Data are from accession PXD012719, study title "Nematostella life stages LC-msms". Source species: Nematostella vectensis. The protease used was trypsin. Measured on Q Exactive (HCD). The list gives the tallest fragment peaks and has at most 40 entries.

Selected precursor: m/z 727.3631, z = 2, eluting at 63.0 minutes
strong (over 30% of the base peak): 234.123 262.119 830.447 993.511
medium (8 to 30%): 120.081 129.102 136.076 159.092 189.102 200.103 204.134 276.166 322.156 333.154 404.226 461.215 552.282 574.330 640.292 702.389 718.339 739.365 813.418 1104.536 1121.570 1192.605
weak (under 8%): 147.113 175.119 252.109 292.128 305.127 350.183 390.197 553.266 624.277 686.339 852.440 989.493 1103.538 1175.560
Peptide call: (+57.02)-GFAQYQQGIQTR
Confidence: likely, 70%
Measured neutral mass: 1452.712 Da
What each peak is: 175.119 y1 +R | 276.166 y2 +T | 404.226 y3 +Q | 574.330 y5 +GI | 702.389 y6 +Q | 830.447 y7 +Q | 993.511 y8 +Y | 1121.570 y9 +Q | 1192.605 y10 +A | 262.119 b2 +(+57.02)-GF | 333.154 b3 +A | 461.215 b4 +Q | 624.277 b5 +Y | 813.418 y7-NH3 | 1104.536 y9-NH3 | 552.282 y9-H2O 2+ | 234.123 a2 | 200.103 int AQ | 292.128 int QY | 120.081 imm. F | 136.076 imm. Y